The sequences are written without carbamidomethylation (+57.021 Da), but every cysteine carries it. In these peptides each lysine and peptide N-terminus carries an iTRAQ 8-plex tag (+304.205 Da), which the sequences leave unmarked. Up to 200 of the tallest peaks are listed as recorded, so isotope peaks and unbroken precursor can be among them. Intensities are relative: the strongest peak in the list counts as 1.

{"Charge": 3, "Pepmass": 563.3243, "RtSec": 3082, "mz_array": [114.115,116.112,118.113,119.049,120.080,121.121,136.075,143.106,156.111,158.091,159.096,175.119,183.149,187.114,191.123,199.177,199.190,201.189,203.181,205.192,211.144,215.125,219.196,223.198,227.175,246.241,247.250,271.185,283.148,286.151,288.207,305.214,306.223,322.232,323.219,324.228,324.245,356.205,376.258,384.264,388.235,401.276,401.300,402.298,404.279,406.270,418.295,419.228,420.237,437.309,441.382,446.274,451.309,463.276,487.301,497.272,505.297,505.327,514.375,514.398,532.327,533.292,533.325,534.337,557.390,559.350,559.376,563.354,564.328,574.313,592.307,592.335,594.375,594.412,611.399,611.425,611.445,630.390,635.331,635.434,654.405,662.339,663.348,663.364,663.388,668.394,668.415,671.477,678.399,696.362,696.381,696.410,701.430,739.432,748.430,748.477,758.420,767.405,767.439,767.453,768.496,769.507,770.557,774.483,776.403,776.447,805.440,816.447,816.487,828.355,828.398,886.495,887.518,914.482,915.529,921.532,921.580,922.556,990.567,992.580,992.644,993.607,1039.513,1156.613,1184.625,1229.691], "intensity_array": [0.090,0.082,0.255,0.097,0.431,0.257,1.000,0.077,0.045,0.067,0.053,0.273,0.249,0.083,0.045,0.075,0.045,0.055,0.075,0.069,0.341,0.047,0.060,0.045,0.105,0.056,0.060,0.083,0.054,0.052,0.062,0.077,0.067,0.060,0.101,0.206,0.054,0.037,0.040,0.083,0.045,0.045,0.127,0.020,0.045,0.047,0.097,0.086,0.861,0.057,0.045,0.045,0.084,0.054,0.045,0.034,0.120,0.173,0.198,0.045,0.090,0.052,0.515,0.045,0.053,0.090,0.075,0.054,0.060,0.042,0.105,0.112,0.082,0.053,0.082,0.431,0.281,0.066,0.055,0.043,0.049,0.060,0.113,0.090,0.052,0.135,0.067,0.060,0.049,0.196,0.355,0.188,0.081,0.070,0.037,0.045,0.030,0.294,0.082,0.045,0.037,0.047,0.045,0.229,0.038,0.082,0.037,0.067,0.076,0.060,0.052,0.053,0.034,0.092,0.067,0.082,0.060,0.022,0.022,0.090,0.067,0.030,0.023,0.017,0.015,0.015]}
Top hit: DLYAFYPLLIR (confidence 99%)
Modifications: only the fixed ones
Chemical formula: C76[13C]7H126N17[15N]O19
Theoretical neutral mass: 1686.9652 Da
Share of listed intensity explained: 48%
Bonds covered: 9 of 10
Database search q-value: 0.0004
Protein: Ryanodine receptor 2 (RYR2, A0ABI7YEV1)
Order taken from the database: none
Marked peaks:
114.115 → reporter
116.112 → reporter
118.113 → reporter
121.121 → reporter
136.075 → Imm-Y
158.091 → y(1)-NH3+
175.119 → y(1)+
183.149 → int PL-CO
211.144 → int PL
227.175 → int LL
288.207 → y(2)+
305.214 → intact tag
324.228 → int PLL
384.264 → y(3)-NH3+
420.237 → b(1)+
505.327 → a(2)+
514.375 → y(4)+
533.325 → b(2)+
611.425 → y(5)+
668.394 → a(3)+
696.381 → b(3)+
739.432 → a(4)+
767.439 → b(4)+
774.483 → y(6)+
886.495 → a(5)+
914.482 → b(5)+
992.580 → y(8)+
1156.613 → b(7)-H2O+

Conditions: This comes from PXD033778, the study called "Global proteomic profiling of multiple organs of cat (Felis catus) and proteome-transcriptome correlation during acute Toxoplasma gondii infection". The sample material stems from Felis catus. Proteolysis was carried out with trypsin. The instrument was TripleTOF 5600.